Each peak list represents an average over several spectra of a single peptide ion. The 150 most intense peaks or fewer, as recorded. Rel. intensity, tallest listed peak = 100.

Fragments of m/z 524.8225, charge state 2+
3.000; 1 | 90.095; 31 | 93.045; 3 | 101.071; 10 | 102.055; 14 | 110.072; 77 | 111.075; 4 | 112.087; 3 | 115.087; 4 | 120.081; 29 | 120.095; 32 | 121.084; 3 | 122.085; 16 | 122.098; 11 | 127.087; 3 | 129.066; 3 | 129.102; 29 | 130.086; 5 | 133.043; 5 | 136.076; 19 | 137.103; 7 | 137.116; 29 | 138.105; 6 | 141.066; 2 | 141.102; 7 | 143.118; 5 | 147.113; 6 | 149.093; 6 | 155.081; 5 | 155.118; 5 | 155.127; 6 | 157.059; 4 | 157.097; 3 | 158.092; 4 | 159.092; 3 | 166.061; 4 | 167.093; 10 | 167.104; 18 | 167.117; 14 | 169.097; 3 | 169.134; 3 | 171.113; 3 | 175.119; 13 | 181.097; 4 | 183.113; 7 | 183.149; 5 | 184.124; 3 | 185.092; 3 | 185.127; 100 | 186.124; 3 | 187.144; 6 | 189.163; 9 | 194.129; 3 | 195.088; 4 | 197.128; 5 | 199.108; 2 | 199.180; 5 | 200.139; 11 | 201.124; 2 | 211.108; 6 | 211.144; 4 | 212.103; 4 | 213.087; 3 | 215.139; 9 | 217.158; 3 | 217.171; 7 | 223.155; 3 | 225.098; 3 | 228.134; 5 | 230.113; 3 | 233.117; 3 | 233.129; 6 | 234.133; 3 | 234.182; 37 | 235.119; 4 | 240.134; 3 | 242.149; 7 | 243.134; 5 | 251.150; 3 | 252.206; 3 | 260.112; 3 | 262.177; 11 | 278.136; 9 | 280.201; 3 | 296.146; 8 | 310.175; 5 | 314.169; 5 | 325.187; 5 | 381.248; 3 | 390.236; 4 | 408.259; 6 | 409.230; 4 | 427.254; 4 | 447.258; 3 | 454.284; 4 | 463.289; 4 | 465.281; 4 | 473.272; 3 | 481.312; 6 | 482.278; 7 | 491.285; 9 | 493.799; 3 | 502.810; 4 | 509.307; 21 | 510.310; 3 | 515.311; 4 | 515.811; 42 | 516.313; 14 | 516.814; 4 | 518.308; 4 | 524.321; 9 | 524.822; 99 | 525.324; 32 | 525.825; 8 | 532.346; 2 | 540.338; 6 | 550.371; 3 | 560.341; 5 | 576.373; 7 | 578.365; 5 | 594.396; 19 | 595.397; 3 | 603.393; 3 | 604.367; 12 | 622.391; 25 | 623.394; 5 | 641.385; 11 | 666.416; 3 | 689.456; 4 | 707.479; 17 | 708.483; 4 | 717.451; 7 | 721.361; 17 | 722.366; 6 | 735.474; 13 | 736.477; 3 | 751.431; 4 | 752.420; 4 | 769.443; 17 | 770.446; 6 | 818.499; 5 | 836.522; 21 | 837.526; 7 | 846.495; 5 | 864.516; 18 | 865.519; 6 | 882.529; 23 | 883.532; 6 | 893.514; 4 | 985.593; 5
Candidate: R[Label:13C(6)15N(4)]LQTIIER[Label:13C(6)15N(4)]
Assignment confidence: firm, 99%
Modifications: a heavy SILAC label on R1 and a heavy SILAC label on R8
Chemical formula: C32[13C]12H81N7[15N]8O13
Monoisotopic mass: 1047.6304 Da
Matched intensity: 38%
Protein match: UPF0304 protein YfbU (yfbU, P0A8W8)
Position in protein: 31-38
Protein's organism: Escherichia coli
Order taken from the database: none
Peak annotations:
- y1, 185.127
- y2, 314.169
- y3, 427.254
- y4, 540.338
- y5, 641.385
- y6, 769.443
- y7, 882.529
- b2, 280.201
- b3, 408.259
- b4, 509.307
- b5, 622.391
- b6, 735.474
- b7, 864.516
- y1-H2O, 167.117
- y6-H2O, 751.431
- y6-NH3, 752.420
- a2, 252.206
- a4, 481.312
- a5, 594.396
- a6, 707.479
- a7, 836.522
- prec++, 524.822
- Imm-Q, 101.071
- Imm-E, 102.055
- b4 isotope, 510.310
- prec++ isotope, 525.324
- prec++ 2nd isotope, 525.825
- a5 isotope, 595.397
- b5 isotope, 623.394
- a6 isotope, 708.483
- b6 isotope, 736.477
- y6 isotope, 770.446
- a7 isotope, 837.526
- b7 isotope, 865.519
- y7 isotope, 883.532

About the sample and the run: Derived from Escherichia coli. The data were collected using HCD fragmentation.